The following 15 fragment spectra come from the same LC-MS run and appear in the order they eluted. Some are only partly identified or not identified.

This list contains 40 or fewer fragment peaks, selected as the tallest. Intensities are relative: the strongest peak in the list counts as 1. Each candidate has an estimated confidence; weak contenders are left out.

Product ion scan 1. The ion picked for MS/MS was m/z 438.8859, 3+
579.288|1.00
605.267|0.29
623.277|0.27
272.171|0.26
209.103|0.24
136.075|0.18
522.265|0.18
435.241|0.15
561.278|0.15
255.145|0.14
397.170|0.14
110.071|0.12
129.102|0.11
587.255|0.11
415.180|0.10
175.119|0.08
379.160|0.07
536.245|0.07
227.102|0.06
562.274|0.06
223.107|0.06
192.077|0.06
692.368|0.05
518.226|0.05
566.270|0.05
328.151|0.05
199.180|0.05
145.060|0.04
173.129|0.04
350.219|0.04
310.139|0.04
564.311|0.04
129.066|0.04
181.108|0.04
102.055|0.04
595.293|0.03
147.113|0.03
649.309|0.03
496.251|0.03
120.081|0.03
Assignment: AHPETSIGSYPR
Conf.: 99%
Alternative assignments: none in contention
Bond coverage: 7 of 11
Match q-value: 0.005
Peak annotations: {"y5": 579.288, "b6-H2O": 605.267, "b6": 623.277, "y2": 272.171, "b2": 209.103, "imm Y": 136.075, "y4": 522.265, "y5-H2O": 561.278, "y2-NH3": 255.145, "imm H": 110.071, "internal PETS": 415.180, "y1": 175.119, "b5": 536.245, "internal PE": 227.102, "y6": 692.368, "internal PET": 328.151, "internal GS": 145.060, "internal PET-H2O": 310.139, "a2": 181.108, "imm E": 102.055}

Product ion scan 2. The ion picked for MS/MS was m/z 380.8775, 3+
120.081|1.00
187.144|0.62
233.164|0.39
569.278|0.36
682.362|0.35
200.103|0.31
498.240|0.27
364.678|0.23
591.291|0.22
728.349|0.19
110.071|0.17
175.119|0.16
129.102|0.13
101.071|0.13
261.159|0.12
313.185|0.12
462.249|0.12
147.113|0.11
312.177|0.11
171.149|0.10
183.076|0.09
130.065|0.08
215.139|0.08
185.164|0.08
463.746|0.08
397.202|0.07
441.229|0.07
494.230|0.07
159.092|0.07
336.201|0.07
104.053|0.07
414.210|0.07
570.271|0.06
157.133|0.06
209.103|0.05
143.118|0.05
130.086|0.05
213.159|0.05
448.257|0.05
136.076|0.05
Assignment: TLVVHEVMGR
Conf.: 99%
Alternative assignments: none in contention
Bond coverage: 6 of 9
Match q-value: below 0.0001
Peak annotations: {"a2": 187.144, "y6^2+": 364.678, "y5": 591.291, "y6": 728.349, "imm H": 110.071, "y1": 175.119, "y4": 462.249, "b2": 215.139, "y8^2+": 463.746, "internal VVH": 336.201, "imm M": 104.053, "y7^2+": 414.210}

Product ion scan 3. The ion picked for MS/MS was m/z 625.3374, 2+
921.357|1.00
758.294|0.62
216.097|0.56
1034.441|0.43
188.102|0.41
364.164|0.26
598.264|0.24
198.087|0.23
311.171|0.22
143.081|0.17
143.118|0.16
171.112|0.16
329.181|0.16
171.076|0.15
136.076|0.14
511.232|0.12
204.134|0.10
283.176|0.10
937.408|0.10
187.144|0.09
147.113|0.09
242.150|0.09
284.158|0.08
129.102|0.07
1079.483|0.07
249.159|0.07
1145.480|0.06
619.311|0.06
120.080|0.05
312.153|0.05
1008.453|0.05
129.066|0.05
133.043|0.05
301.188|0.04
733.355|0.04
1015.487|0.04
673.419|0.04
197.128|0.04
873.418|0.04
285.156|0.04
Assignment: ADFDKAVLTAAK
Conf.: 60%
Alternative assignments: none of these (40%)
Peak annotations: {"y1": 147.113, "y1-H2O": 129.102, "imm F": 120.080, "y7": 673.419}
Likely co-fragmented peptide: NTLYC[Carbamidomethyl]SFC[Carbamidomethyl]GK [z=2] - y2 204.134, b2 216.097, b3 329.181, y3 364.164, y4 511.232, y5 598.264, y6 758.294, y7 921.357, y8 1034.441

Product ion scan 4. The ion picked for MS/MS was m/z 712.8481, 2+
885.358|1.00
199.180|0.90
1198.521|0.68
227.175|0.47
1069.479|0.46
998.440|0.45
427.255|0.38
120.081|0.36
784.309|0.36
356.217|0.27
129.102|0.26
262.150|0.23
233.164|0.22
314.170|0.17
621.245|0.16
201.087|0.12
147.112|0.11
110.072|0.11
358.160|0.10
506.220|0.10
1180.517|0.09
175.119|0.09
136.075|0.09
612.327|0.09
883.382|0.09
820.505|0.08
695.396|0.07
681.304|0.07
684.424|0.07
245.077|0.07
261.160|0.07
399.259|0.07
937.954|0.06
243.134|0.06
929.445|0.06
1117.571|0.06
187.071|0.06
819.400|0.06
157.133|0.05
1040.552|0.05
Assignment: LIEAITYDEDSR
Conf.: 99%
Alternative assignments: none in contention
Bond coverage: 9 of 11
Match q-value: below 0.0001
Peak annotations: {"y7": 885.358, "a2": 199.180, "y10": 1198.521, "b2": 227.175, "y9": 1069.479, "y8": 998.440, "b4": 427.255, "y6": 784.309, "b3": 356.217, "y2": 262.150, "internal IEA": 314.170, "y5": 621.245, "internal EA": 201.087, "y4": 506.220, "y10-H2O": 1180.517, "y1": 175.119, "imm Y": 136.075, "internal DE": 245.077, "a4": 399.259, "internal IE": 243.134}

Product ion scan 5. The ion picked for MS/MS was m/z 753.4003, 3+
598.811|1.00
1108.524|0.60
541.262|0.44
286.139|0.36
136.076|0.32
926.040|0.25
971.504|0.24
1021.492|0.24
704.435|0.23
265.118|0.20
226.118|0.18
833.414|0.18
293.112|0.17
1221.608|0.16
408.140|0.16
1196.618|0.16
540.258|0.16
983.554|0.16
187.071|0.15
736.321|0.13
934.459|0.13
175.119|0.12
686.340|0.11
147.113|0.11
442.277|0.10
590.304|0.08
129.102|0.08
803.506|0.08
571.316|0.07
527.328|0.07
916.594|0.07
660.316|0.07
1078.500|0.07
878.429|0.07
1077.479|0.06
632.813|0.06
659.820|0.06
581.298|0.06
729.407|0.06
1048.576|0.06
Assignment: YEDPTVEKDKHLVPFTIVK
Conf.: 90%
Alternative assignments: none in contention
Bond coverage: 8 of 18
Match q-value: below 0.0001
Peak annotations: {"imm Y": 136.076, "y16^2+": 926.040, "y6": 704.435, "a2": 265.118, "b2": 293.112, "b3": 408.140, "y17^2+": 983.554, "y1": 147.113, "y1-H2O": 129.102, "y7": 803.506, "y9^2+": 527.328, "y8": 916.594, "b9": 1077.479}
Likely co-fragmented peptide: GEVISSTFDEPAVR [z=2] - y1 175.119, b2 187.071, b3 286.139, y4 442.277, y5 571.316, y7 833.414, y8 934.459, y9 1021.492, y10 1108.524, y11 1221.608

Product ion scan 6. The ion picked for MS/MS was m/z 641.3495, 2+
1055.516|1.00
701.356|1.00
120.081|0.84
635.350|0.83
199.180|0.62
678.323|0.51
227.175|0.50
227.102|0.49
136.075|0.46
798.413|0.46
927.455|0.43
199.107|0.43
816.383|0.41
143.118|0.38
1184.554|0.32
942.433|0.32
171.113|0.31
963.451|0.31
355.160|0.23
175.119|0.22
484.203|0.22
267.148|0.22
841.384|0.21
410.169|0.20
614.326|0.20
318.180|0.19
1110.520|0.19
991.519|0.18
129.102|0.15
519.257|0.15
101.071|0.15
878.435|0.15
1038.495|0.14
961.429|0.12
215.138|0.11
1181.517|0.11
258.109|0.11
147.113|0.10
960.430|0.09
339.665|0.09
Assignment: LILTYPM[Oxidation]TTGR
Conf.: 99%
Alternative assignments: none in contention
Bond coverage: 5 of 10
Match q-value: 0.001
Peak annotations: {"y9": 1055.516, "a2": 199.180, "y6": 678.323, "b2": 227.175, "imm Y": 136.075, "y8": 942.433, "y1": 175.119, "y7": 841.384, "y6-CH4SO": 614.326, "y9-CH4SO": 991.519, "y9-H2O^2+": 519.257, "y8-CH4SO": 878.435, "y9-NH3": 1038.495, "y6^2+": 339.665}
Likely co-fragmented peptide: AVFFDPETQAR [z=2] - b2 171.113, b3 318.180, y6 701.356, y7 816.383, y8 963.451, y9 1110.520

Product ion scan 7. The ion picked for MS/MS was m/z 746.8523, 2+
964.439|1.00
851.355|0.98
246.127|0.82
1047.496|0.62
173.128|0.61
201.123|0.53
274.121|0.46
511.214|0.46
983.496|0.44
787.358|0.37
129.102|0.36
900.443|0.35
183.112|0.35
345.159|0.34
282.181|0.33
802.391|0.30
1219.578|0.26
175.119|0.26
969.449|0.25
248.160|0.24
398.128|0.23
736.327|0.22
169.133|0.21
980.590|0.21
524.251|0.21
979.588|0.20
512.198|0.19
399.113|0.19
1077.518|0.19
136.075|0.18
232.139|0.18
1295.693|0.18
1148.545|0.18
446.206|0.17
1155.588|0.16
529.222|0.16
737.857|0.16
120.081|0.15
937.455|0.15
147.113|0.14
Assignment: C[Carbamidomethyl]IATPDM[Oxidation]M[Oxidation]PLVGR
Conf.: 90%
Alternative assignments: none in contention
Bond coverage: 5 of 12
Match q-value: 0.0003
Peak annotations: {"a2": 246.127, "y9": 1047.496, "b2": 274.121, "y9-CH4SO": 983.496, "b3": 345.159, "y11": 1219.578, "y1": 175.119, "y9^2+": 524.251, "y2": 232.139, "y10": 1148.545, "b4": 446.206, "y11-CH4SO": 1155.588}
Likely co-fragmented peptide: EGDNLLDM[Oxidation]DEVAR [z=2] - b5 529.222, y6 736.327, y7 851.355, y8 964.439, y9 1077.518

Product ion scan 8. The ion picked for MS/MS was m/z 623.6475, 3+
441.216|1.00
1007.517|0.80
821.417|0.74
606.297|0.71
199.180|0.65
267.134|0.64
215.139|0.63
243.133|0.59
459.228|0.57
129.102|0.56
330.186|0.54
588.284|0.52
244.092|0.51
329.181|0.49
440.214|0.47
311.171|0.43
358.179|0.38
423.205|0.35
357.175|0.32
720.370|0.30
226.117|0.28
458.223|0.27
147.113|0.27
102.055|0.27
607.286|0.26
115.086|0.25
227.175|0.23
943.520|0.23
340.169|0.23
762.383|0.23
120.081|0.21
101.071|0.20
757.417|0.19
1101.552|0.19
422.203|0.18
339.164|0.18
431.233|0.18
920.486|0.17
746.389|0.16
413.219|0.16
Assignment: KFPMLEPQQEYM[Oxidation]LAK
Conf.: 40%
Alternative assignments: KFPM[Oxidation]LEPQQEYMLAK (20%); none of these (40%)
These differ only in where the modification sits.
Peak annotations, assuming the first: {"y7-NH3^2+": 441.216, "b10-NH3^2+": 606.297, "y1-H2O": 129.102, "y1": 147.113, "imm E": 102.055, "imm F": 120.081, "imm Q": 101.071, "b6": 746.389, "b7-H2O^2+": 413.219}

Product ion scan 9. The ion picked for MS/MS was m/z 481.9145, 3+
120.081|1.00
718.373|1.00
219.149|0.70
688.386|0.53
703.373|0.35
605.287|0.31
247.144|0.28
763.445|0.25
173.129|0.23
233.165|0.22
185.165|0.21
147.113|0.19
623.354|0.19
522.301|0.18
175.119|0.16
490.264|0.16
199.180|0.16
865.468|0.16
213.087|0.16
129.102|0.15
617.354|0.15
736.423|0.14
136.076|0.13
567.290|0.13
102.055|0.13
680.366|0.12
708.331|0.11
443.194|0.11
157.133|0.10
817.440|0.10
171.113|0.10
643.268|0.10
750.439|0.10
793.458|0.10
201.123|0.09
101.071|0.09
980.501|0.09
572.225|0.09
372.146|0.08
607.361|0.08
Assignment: NEQAEAIAEELVK
Conf.: 90%
Alternative assignments: none in contention
Bond coverage: 7 of 12
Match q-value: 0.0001
Peak annotations: {"y6": 688.386, "y1": 147.113, "y1-H2O": 129.102, "y5": 617.354, "imm E": 102.055, "b4": 443.194, "b6": 643.268, "imm Q": 101.071, "b5": 572.225, "b3": 372.146}
Likely co-fragmented peptide: FVLDLSDR [z=2] - y1 175.119, b2 247.144, y4 490.264, y5 605.287, y6 718.373, y7 817.440

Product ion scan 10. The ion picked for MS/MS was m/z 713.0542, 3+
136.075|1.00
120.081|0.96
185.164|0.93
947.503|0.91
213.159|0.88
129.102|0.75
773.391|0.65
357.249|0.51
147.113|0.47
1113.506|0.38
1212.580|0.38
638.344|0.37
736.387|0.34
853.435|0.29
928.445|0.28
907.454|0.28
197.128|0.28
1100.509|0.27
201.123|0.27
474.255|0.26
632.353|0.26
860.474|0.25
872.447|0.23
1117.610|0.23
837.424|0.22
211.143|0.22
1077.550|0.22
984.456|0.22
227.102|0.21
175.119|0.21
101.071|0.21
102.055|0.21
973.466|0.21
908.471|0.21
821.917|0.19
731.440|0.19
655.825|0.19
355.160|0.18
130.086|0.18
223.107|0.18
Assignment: [Gln->pyro-Glu]-QIPEQAKELGISEDEVIKK
Conf.: 90%
Alternative assignments: none in contention
Bond coverage: 9 of 18
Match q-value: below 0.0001
Peak annotations: {"y8": 947.503, "y1-H2O": 129.102, "y1": 147.113, "y17^3+": 638.344, "b8": 907.454, "a2": 197.128, "y8^2+": 474.255, "y7": 860.474, "y10": 1117.610, "b10": 1077.550, "imm Q": 101.071, "imm E": 102.055, "y16^2+": 908.471, "y6": 731.440, "internal PEQ": 355.160, "y1-NH3": 130.086}

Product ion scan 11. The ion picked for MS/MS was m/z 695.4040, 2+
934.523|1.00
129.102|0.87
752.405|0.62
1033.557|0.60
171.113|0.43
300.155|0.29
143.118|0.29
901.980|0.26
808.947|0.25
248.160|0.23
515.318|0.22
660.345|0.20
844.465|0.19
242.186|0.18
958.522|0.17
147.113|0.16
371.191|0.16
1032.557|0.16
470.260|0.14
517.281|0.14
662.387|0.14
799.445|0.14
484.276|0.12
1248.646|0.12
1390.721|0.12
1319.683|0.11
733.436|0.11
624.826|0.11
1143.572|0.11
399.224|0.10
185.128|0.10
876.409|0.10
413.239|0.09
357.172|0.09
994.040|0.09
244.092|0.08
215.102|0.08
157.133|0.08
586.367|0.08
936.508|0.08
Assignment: ALVEAQRRFATK
Conf.: 80%
Alternative assignments: none of these (20%)
Peak annotations: {"y1-H2O": 129.102, "y2": 248.160, "y1": 147.113, "b5": 484.276, "b2": 185.128, "b4": 413.239, "a2": 157.133}
Likely co-fragmented peptide: VALDAILAASQPHHFPAVTK [z=3] - b2 171.113, b4 399.224, b5 470.260, y5 515.318, y6 662.387, y7 799.445, y8 936.508, y9 1033.557, y11 1248.646, y12 1319.683, y13 1390.721

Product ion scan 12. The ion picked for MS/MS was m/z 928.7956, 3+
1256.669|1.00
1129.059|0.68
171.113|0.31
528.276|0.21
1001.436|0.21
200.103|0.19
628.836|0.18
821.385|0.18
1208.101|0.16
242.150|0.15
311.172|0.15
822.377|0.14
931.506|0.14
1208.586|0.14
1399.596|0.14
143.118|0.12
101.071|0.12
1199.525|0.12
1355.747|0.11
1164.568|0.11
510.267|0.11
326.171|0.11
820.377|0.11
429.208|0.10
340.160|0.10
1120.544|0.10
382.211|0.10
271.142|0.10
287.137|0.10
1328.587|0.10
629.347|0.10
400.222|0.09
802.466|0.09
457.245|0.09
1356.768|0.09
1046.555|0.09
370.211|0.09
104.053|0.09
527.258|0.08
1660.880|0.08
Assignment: VAAQSAPADANGASSMVPLDEGELDKLK
Conf.: 90%
Alternative assignments: none in contention
Bond coverage: 10 of 27
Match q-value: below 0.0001
Species: Rhizobium johnstonii
Peak annotations: {"y11": 1256.669, "y22^2+": 1129.059, "b2": 171.113, "b6": 528.276, "internal AQ": 200.103, "y11^2+": 628.836, "y24^2+": 1208.101, "b3": 242.150, "y8": 931.506, "a2": 143.118, "imm Q": 101.071, "y12": 1355.747, "y23^2+": 1164.568, "b6-H2O": 510.267, "internal PLD": 326.171, "y22-NH3^2+": 1120.544, "internal AAQ": 271.142, "internal AQS": 287.137, "y7": 802.466, "b5": 457.245, "y9": 1046.555, "b4": 370.211, "imm M": 104.053}

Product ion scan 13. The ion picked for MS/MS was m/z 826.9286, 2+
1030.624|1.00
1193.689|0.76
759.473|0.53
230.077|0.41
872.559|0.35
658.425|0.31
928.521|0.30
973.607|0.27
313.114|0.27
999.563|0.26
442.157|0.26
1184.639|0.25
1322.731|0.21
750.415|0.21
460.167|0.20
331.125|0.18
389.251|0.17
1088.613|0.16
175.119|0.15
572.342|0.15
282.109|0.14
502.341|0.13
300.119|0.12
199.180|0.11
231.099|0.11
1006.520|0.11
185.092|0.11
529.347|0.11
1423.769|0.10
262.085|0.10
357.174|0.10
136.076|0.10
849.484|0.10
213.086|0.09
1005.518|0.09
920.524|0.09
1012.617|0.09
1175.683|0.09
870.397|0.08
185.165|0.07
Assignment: NDTEYGTLTGVITLR
Conf.: 99%
Alternative assignments: none in contention
Bond coverage: 10 of 14
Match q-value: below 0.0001
Peak annotations: {"y10": 1030.624, "y11": 1193.689, "y7": 759.473, "b2": 230.077, "y8": 872.559, "y6": 658.425, "y9": 973.607, "b3-H2O": 313.114, "b4-H2O": 442.157, "y12": 1322.731, "b4": 460.167, "b3": 331.125, "y3": 389.251, "y1": 175.119, "internal TE": 231.099, "y13": 1423.769, "imm Y": 136.076, "internal TE-H2O": 213.086, "y10-H2O": 1012.617, "y11-H2O": 1175.683}

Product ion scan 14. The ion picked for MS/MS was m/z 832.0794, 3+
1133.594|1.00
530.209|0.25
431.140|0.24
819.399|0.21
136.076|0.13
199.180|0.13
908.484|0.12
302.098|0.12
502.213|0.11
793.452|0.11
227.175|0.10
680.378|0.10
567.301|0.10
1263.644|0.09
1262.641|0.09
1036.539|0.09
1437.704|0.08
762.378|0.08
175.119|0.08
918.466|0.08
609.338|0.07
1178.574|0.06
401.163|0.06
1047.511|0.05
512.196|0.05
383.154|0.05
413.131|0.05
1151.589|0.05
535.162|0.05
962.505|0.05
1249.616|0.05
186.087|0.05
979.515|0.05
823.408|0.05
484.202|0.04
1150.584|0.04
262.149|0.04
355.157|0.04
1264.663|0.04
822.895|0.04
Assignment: IVAC[Carbamidomethyl]LGPSISQASYEVGPEFVDR
Conf.: 60%
Alternative assignments: none of these (40%)
Peak annotations: {"y7": 819.399, "imm Y": 136.076, "y6": 762.378, "y1": 175.119, "y8": 918.466, "y9": 1047.511}

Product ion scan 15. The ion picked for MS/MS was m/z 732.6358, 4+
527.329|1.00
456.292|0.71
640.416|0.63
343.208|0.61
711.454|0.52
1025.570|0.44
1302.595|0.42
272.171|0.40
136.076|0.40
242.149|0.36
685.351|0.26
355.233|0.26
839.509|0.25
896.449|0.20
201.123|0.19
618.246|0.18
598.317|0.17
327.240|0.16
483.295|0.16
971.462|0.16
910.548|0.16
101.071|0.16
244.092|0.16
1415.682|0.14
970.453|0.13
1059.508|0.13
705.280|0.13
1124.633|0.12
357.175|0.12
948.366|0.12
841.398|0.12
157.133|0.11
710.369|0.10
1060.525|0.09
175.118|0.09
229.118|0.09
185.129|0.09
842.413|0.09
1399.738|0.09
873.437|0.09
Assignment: AGLIQDSPNYQDIISSTVDAQALALAPR
Conf.: 99%
Alternative assignments: none in contention
Bond coverage: 21 of 27
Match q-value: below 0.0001
Peak annotations: {"y5": 527.329, "y4": 456.292, "y6": 640.416, "y3": 343.208, "y7": 711.454, "y10": 1025.570, "b12": 1302.595, "y2": 272.171, "imm Y": 136.076, "b3": 242.149, "b7": 685.351, "b4": 355.233, "y8": 839.509, "b9": 896.449, "internal IS": 201.123, "b6": 598.317, "a4": 327.240, "b5": 483.295, "y9": 910.548, "a2": 101.071, "internal QD": 244.092, "b13": 1415.682, "b10": 1059.508, "y11": 1124.633, "internal IQD": 357.175, "internal AL-CO": 157.133, "y1": 175.118, "internal DI": 229.118, "internal AL": 185.129, "y14": 1399.738}

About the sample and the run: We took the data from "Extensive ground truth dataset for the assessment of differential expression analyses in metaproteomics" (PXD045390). FASP (pure cultures, matrix 1) or S-Trap (matrices 2, 3) lysis and tryptic digestion, C18 desalting; peptides mixed at defined ratios; 1 µg on 75 cm C18 nanoLC, 140 min gradient, Orbitrap Exploris 480 DDA top15. The digest was prepared with trypsin. Instrument: Orbitrap Exploris 480, HCD.